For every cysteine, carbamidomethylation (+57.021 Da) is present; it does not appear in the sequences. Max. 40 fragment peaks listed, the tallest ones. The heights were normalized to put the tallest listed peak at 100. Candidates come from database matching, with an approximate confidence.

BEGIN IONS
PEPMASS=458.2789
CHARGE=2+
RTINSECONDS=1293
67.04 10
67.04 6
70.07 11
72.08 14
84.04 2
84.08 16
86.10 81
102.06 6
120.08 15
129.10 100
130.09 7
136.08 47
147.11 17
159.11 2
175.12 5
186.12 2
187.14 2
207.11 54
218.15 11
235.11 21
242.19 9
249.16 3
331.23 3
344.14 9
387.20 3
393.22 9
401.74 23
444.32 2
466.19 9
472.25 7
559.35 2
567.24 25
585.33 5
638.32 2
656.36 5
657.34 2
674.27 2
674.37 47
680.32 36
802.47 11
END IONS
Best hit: LKDDLLAK
Confidence: almost certain
Close rivals: none
Modified residues: none
Chemical formula: C41H74N10O13
Calculated monoisotopic mass: 914.5437 Da
Matched intensity: 55%
Bond coverage: 7 of 7
Protein match: Neuropeptide (NEZAVI_LOCUS15864, A0A9P0HV58)
Residues: 133-140
Observed mass: 914.543 Da
Cleavage: one end was not made by the enzyme
Order not shown by the fragments: none
Labelled peaks: 84.08 [imm K-NH3]; 86.10 [imm L/I]; 129.10 [y1-H2O]; 130.09 [y1-NH3]; 147.11 [y1]; 218.15 [y2]; 242.19 [b2]; 331.23 [y3]; 344.14 [int(DDL)]; 393.22 [y7-NH3^2+]; 401.74 [y7^2+]; 444.32 [y4]; 559.35 [y5]; 585.33 [b5]; 656.36 [y6-H2O]; 674.37 [y6]; 802.47 [y7]

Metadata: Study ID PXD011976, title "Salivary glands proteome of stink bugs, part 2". The origin of the sample is Nezara viridula. Recorded for this sample: material: salivary glands; sex and stage: mature female; extract: soluble protein extract, trypsin digest. Proteins were subjected to digestion with trypsin. Instrument used: Q Exactive Plus.